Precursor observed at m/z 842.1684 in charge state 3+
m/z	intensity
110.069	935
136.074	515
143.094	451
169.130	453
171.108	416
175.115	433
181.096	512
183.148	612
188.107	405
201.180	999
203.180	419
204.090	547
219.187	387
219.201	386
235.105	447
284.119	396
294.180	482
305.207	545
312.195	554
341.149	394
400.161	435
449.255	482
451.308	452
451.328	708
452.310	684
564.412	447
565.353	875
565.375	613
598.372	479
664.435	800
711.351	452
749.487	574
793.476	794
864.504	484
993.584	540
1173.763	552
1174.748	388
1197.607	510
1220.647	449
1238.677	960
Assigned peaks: 565.353 = y2, 749.487 = y4, 1173.763 = y8, 565.375 = b2, 664.435 = b3, 793.476 = b4, 864.504 = b5, 1238.677 = b9, 1220.647 = b9-H2O, 294.180 = int(PLT-H2O), 312.195 = int(PLT)
Peptide matches:
* [iTRAQ8plex]-FLVEAESTGIPLTLALNK[iTRAQ8plex] 90%
Modifications: an iTRAQ 8-plex tag on the N-terminus and an iTRAQ 8-plex tag on K18
Molecular formula: C102[13C]14H194N26[15N]2O33
Mass error: +2.4 ppm
Explained intensity: 32%
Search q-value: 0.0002
Measured neutral mass: 2523.483 Da
Order not fixed by the main ion series: F1-L2, E6-G9, P11-L14, A15-L16, N17-K18

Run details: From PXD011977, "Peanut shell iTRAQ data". The sample derives from Arachis hypogaea. Recorded for this sample: run type: fraction series; material: shell; extract: high-pH reversed-phase peptide fraction; itraq channels: mixed treatment conditions. For digestion, trypsin was used. Measurements were performed with TripleTOF 5600 as the instrument.